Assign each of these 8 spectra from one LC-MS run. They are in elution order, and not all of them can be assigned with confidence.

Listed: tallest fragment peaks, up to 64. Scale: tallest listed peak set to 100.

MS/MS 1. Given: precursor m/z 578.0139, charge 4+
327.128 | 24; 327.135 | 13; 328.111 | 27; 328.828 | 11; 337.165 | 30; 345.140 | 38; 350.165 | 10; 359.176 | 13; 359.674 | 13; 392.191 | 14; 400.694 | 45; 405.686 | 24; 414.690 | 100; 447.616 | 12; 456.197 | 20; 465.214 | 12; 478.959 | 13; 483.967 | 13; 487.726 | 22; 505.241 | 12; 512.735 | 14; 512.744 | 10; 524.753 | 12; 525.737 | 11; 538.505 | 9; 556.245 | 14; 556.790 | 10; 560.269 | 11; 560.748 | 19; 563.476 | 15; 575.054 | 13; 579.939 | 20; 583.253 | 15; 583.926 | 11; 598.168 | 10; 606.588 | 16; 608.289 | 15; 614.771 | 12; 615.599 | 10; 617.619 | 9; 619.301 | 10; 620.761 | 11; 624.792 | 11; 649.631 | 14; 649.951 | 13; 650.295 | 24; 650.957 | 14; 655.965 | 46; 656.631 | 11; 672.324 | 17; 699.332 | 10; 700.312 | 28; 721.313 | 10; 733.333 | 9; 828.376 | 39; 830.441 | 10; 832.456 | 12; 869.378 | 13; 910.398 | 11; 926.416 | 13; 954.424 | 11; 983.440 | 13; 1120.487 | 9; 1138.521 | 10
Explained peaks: 345.140 is y3 | 700.312 is b6 | 828.376 is b7 | 414.690 is b7(2+) | 869.378 is b15(2+) | 617.619 is b16(3+) | 327.128 is y3-H2O | 328.111 is y3-NH3 | 583.253 is y10-NH3(2+) | 405.686 is b7-H2O(2+) | 672.324 is a6
Matches:
* ERHGGYQPSDEHKTDLNPDN, 0.90
PTMs: none | Elemental formula: C95H141N31O37 | Mass error: +6.9 ppm | Matched intensity: 31% | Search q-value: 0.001 | Residues the ladder does not order: E1-Y6, P8-D15, P18-N20

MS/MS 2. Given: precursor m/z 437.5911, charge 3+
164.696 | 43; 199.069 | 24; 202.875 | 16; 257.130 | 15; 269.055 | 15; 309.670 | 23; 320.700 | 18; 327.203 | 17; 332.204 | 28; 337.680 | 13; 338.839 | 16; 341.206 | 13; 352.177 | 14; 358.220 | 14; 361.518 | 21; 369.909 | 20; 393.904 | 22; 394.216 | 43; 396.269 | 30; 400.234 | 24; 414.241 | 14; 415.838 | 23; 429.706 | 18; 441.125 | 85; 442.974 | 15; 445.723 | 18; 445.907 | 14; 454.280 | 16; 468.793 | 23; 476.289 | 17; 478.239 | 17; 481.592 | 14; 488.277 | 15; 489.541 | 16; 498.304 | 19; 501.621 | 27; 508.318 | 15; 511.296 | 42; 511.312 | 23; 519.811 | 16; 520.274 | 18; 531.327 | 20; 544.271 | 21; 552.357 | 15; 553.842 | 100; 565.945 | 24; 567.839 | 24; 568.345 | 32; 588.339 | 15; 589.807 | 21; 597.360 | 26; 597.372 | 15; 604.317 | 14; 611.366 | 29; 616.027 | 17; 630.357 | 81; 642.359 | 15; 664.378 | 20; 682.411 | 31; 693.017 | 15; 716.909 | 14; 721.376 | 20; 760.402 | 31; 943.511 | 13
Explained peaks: 630.357 is y6 | 552.357 is b5 | 341.206 is b6(2+) | 511.296 is b9(2+) | 567.839 is b10(2+) | 611.366 is b11(2+) | 664.378 is b6-NH3 | 332.204 is b6-H2O(2+) | 568.345 is b10(2+) 13C
Matches:
* ARPVKEPRSLSA, 0.90
PTMs: none | Elemental formula: C56H99N19O17 | Mass error: +3.7 ppm | Matched intensity: 19% | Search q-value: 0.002 | Residues the ladder does not order: A1-K5, P7-S9

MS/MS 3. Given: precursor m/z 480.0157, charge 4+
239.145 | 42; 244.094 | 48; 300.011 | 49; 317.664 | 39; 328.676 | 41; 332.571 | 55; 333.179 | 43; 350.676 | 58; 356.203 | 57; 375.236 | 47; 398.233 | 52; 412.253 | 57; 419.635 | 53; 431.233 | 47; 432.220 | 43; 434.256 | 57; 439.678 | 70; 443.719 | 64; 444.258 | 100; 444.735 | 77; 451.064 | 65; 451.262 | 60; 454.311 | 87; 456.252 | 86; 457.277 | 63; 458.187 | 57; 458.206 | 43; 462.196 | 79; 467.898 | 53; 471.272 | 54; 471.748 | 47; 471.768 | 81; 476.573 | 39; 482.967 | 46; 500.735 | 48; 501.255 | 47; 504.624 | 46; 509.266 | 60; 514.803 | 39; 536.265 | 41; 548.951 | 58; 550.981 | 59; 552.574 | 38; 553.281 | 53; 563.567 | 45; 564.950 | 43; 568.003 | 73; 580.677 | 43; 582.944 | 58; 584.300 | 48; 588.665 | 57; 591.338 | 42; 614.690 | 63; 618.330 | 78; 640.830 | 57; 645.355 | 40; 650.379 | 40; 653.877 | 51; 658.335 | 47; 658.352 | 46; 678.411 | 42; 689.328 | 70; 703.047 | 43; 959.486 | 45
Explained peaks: 553.281 is y9(2+) | 454.311 is b4 | 471.272 is b8(2+) | 959.486 is y8-NH3 | 398.233 is b7-NH3(2+)
Matches:
* LRAITEKETVEKERQS, 0.60

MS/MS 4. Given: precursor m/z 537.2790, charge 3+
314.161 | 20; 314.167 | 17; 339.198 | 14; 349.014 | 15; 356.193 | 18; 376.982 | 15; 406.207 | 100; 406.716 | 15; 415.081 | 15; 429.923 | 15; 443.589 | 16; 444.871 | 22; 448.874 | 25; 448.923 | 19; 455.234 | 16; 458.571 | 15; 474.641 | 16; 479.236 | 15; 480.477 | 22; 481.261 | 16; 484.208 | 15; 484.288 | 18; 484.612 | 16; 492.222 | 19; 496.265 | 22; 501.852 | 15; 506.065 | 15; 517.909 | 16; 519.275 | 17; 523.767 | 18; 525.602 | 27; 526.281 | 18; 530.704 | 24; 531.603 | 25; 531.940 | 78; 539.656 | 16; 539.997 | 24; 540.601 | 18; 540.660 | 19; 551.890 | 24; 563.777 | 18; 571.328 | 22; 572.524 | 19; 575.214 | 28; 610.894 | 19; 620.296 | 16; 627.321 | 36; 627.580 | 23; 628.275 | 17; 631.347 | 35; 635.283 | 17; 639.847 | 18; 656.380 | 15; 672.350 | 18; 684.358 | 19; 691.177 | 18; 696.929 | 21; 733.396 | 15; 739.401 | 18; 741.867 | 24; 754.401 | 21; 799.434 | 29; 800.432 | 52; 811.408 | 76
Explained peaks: 627.321 is y5 | 314.167 is y5(2+) | 811.408 is y7 | 406.207 is y7(2+) | 563.777 is y10(2+) | 684.358 is y12(2+) | 484.288 is b4 | 571.328 is b5 | 799.434 is b7 | 339.198 is b3-NH3 | 531.603 is precursor-NH3(3+) | 356.193 is int. NLQ
Matches:
* KNLQSLDPSHRISD, 0.90
PTMs: none | Elemental formula: C67H112N22O24 | Mass error: -4.2 ppm | Matched intensity: 27% | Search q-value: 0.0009 | Residues the ladder does not order: K1-N2, L3-Q4, L6-D7, P8-S9, H10-D14

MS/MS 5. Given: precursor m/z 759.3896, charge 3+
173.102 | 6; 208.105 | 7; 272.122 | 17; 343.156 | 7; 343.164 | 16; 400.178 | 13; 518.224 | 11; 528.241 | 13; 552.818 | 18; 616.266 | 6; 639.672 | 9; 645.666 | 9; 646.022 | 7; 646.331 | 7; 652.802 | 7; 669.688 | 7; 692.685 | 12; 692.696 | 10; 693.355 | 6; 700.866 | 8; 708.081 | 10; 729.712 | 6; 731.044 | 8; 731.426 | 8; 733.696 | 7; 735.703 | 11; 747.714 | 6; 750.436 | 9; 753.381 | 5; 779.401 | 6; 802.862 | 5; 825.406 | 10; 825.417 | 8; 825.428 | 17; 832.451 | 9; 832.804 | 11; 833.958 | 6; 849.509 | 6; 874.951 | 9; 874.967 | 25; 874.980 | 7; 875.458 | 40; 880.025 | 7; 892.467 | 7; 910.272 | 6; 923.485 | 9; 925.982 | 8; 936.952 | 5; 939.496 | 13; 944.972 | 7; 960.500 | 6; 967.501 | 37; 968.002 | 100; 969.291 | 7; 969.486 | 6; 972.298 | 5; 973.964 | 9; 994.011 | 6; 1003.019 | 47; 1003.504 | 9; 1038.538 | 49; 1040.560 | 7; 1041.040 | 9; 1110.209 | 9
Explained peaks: 874.967 is y16(2+) | 967.501 is y18(2+) | 1003.019 is y19(2+) | 1038.538 is y20(2+) | 692.696 is y20(3+) | 272.122 is b3 | 343.164 is b4 | 400.178 is b5 | 528.241 is b6 | 779.401 is y14-NH3(2+) | 994.011 is y19-H2O(2+) | 753.381 is precursor-H2O(3+)
Matches:
* AEAAGQSSDDIKSRNSQLSLKA, 0.60

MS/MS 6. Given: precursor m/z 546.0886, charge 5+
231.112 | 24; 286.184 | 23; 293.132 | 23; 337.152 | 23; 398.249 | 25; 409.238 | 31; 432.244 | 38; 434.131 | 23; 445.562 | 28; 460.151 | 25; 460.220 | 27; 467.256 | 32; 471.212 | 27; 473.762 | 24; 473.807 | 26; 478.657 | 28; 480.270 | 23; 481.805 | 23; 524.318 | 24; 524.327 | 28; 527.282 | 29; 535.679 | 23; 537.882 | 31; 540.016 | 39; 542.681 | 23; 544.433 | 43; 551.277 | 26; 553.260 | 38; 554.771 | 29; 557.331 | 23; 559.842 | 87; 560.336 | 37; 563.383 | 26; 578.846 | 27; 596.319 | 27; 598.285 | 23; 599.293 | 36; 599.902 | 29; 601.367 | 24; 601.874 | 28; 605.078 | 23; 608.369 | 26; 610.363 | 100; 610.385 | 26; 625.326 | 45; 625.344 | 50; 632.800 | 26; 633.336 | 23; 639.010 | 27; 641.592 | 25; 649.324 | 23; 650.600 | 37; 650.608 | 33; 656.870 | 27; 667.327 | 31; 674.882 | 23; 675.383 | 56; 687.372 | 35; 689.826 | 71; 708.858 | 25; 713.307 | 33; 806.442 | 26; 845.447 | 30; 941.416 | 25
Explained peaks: 553.260 is y4 | 689.826 is y11(2+) | 460.220 is y11(3+) | 674.882 is b12(2+) | 845.447 is b15(2+) | 649.324 is y5-NH3 | 542.681 is precursor-NH3(5+)
Matches:
* [Acetyl]-STGLRYKSKLATPEDKQDIDKQY, 0.60

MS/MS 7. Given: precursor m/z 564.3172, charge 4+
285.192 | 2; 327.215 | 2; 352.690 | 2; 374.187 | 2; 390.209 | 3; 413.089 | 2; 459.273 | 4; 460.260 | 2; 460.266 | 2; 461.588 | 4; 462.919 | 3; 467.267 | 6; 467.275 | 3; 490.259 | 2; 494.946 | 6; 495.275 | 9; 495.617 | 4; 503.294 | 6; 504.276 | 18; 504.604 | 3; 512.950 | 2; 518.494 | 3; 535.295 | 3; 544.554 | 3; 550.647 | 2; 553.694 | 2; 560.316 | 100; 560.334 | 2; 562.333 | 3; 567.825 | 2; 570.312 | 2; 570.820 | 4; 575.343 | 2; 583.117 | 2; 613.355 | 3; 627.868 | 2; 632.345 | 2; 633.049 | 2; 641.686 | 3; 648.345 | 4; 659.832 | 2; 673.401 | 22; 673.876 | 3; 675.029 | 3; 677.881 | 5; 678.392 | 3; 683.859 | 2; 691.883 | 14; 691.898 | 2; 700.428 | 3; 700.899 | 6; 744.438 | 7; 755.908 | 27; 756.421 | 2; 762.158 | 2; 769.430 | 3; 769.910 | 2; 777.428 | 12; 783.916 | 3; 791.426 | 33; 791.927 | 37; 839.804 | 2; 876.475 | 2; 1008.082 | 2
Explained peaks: 390.209 is y3 | 503.294 is y4 | 560.316 is y5 | 673.401 is y6 | 744.438 is y7 | 570.820 is b9(2+) | 691.883 is b11(2+) | 461.588 is b11(3+) | 755.908 is b12(2+) | 504.276 is b12(3+) | 791.426 is b13(2+) | 876.475 is b15(2+) | 327.215 is int. GIR | 570.312 is int. RRQE | 791.927 is b13(2+) 13C
Matches:
* SKVQQRRQELEQALGIRNT, 0.90
PTMs: none | Elemental formula: C93H164N34O31 | Mass error: +4.2 ppm | Matched intensity: 65% | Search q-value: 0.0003 | Residues the ladder does not order: S1-E9, L10-E11, R17-T19

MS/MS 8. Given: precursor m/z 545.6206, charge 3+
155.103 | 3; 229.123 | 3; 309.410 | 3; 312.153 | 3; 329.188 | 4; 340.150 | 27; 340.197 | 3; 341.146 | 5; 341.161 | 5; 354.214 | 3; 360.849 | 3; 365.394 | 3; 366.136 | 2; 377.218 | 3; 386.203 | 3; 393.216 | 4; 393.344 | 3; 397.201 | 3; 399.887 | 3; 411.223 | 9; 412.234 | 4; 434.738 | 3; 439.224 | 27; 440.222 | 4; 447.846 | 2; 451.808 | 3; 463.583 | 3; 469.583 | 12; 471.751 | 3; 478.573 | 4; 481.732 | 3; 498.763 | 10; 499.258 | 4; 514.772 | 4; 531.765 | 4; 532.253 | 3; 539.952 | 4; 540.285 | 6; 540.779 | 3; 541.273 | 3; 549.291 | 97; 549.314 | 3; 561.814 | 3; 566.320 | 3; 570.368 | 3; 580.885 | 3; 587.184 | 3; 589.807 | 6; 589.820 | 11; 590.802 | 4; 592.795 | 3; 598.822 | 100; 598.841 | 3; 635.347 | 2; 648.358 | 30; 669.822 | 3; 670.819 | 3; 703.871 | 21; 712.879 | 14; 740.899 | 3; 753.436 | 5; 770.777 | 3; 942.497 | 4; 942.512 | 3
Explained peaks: 340.197 is y3 | 753.436 is y6 | 377.218 is y6(2+) | 434.738 is y7(2+) | 498.763 is y8(2+) | 549.291 is y9(2+) | 598.822 is y10(2+) | 648.358 is y11(2+) | 712.879 is y12(2+) | 340.150 is b3 | 439.224 is b4 | 540.285 is y9-H2O(2+) | 540.779 is y9-NH3(2+) | 589.820 is y10-H2O(2+) | 703.871 is y12-H2O(2+) | 312.153 is a3 | 411.223 is a4 | 539.952 is precursor-NH3(3+)
Matches:
* [Gln->pyro-Glu]-QVEVVTQDERKALH, 0.99
PTMs: cyclisation to pyroglutamate on the N-terminus | Elemental formula: C70H115N21O24 | Mass error: -1.5 ppm | Matched intensity: 70% | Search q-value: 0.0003 | Residues the ladder does not order: Q1-V2, E9-K11, A12-H14

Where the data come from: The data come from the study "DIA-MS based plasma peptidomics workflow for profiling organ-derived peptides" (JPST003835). The sample material stems from Mus musculus. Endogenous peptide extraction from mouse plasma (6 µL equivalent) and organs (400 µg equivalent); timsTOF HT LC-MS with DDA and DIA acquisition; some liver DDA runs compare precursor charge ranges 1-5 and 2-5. The sample: material: hippocampus; extract: endogenous peptide extract. Protease: none. The mass spectrometer used for acquisition was timsTOF HT.